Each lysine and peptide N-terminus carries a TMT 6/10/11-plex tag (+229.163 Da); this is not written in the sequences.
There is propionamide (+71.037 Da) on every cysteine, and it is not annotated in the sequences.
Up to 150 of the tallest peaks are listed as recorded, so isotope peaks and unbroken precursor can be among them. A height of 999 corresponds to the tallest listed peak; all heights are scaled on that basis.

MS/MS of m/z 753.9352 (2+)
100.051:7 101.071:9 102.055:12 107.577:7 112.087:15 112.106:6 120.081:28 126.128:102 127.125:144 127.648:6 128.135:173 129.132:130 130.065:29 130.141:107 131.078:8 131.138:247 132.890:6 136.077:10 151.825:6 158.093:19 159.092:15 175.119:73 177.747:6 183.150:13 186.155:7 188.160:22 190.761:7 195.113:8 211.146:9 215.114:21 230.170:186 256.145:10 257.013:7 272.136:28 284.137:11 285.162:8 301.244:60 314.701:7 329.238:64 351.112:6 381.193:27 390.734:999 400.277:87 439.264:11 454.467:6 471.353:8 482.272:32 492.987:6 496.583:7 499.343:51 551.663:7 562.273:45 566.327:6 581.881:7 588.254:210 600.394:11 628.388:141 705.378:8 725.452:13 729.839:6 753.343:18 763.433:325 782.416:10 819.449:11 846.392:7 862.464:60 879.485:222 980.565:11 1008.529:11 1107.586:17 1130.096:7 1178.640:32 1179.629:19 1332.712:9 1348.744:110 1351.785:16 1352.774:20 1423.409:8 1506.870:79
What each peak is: y1 at 175.119, y7 at 879.485, y8 at 1008.529, y9 at 1107.586, y10 at 1178.640, b1 at 329.238, b2 at 400.277, b3 at 499.343, b4 at 628.388, y1-NH3 at 158.093, y2-NH3 at 272.136, y4-NH3 at 482.272, y7-NH3 at 862.464, a1 at 301.244, a3 at 471.353, a4 at 600.394, p at 1506.870, internal PPW at 381.193, internal PPWPLN at 705.378, imm E at 102.055, imm R-NH3 at 112.087, imm W at 159.092, whole tag at 230.170, reporter at 126.128, reporter at 127.125, reporter at 128.135, reporter at 129.132, reporter at 130.141, reporter at 131.138
ID: VAVEPPWPLNR (0.99)
Monoisotopic mass: 1505.8557 Da
Error: +0.1 ppm
Bonds covered: 5 of 10
Stretches of unproven order: P5-N10

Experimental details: The sample was prepared from Mus musculus. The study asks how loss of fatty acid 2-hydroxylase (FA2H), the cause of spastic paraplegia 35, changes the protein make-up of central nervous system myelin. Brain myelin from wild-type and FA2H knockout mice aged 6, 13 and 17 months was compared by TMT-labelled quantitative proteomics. Recorded for this sample: material: brain myelin; mixed conditions: wild type and FA2H knockout at 6, 13 and 17 months. Digested with trypsin. For these measurements the instrument was LTQ Orbitrap Velos. The peak lists were processed by MaxQuant, which moves fragments of known charge to their 1+ m/z.